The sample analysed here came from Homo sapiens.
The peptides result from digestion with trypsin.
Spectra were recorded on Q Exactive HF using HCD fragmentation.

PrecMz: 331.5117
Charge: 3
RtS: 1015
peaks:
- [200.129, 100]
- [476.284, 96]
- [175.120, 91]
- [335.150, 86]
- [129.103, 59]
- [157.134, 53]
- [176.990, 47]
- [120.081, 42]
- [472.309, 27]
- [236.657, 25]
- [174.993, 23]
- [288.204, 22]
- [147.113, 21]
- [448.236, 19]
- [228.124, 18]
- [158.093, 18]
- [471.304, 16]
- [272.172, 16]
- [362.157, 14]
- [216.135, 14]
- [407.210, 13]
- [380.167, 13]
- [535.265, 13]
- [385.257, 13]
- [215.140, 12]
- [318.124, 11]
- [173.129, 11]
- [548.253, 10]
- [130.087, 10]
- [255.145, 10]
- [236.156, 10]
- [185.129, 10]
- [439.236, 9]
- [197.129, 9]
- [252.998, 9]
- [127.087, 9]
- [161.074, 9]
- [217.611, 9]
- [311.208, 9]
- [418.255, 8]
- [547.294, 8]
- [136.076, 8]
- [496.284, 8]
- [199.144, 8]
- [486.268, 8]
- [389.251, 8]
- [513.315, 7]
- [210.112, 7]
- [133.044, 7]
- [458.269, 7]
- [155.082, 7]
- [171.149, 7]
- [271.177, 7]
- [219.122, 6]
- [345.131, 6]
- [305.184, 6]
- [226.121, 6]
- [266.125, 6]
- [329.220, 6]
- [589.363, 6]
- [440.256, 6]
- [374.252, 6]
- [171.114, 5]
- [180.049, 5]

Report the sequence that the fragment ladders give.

Neutral mass 991.513 Da (precursor m/z 331.5117, 3+).

y ladder (C-terminus first), start = water + proton (19.018):
y1 175.120: +156.102 = R
y2 335.150: +160.030 = C(+57.02)
y3 448.236: +113.086 = L/I
y4 535.265: +87.029 = S
Going from the last y ion to the whole peptide (MH+): 457.26 = residues not identified by this step

b series, reading in from the N-terminus, initial value a proton (1.007):
b2 216.135: +215.128 = a gap that fits K + S (order open)
b3 329.220: +113.085 = L/I
b4 458.269: +129.049 = E

What the steps support is [215.128]LESLC[Carbamidomethyl]R; they leave the rest open. I and L are not distinguished.

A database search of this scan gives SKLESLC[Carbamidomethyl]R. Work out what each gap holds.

215.128 = SK (calculated 215.127)
Peptide mass: 991.512 Da (calculated).

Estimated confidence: very strong, 99%
Identified fragments:
175.120 → y_1 +R
335.150 → y_2 +C[Carbamidomethyl]
448.236 → y_3 +L
535.265 → y_4 +S
216.135 → b_2 +SK
329.220 → b_3 +L
458.269 → b_4 +E
158.093 → y_1-NH3
318.124 → y_2-NH3
311.208 → b_3-H2O
440.256 → b_4-H2O
133.044 → C(cam) immonium